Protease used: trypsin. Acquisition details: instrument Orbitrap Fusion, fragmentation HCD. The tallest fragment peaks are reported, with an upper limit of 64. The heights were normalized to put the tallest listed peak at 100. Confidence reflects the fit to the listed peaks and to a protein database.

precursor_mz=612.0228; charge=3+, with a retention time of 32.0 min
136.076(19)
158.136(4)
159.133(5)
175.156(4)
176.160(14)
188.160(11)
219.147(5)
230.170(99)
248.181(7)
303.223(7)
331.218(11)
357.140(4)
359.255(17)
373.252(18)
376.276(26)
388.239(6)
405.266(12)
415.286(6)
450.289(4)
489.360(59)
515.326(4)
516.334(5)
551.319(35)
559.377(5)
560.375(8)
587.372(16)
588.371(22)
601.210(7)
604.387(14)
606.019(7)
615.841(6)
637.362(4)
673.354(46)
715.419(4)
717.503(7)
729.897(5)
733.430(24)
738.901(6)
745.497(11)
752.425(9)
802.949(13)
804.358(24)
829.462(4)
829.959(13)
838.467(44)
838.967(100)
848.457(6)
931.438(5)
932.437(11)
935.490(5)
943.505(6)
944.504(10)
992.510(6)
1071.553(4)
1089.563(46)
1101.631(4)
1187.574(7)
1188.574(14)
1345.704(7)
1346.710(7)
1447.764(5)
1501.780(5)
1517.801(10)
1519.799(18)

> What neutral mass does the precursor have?
The expression (m/z − 1.00728) × 3 evaluates to 1833.047 Da.

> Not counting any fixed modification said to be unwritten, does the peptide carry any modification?
Yes, this peptide has a TMT 6/10/11-plex tag on the N-terminus, a TMT 6/10/11-plex tag on K3 and a TMT 6/10/11-plex tag on K11.

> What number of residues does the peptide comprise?
11 residues long.

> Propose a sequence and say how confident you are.
[+229.1629]-TGK[+229.1629]PGSDEDLK[+229.1629]
P(correct): 99%

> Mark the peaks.
intact tag at 230.170 | a1 at 303.223 | b1 at 331.218 | int PGSD at 357.140 | b3 2+ at 373.252 | y1 at 376.276 | b2 at 388.239 | int GK[+229.1629] at 415.286 | b5 2+ at 450.289 | y2 at 489.360 | b7 2+ at 551.319 | int PGSDED at 601.210 | y3 at 604.387 | p-H2O 3+ at 606.019 | b8 2+ at 615.841 | b9 2+ at 673.354 | y4-H2O at 715.419 | a3 at 717.503 | b10 2+ at 729.897 | y4 at 733.430 | b3 at 745.497 | y10 2+ at 752.425 | y5 at 848.457 | y6 at 935.490 | y7 at 992.510 | y8-H2O at 1071.553 | y8 at 1089.563 | b7 at 1101.631 | b9 at 1345.704 | b9 M+1 at 1346.710

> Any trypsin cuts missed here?
No site was missed.

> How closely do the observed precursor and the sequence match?
theoretical_mz=612.0224; error=+0.7 ppm.

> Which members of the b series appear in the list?
b1, b2, b3, b5, b7, b8, b9 and b10.

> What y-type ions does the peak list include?
y1, y2, y3, y4, y5, y6, y7, y8 and y10.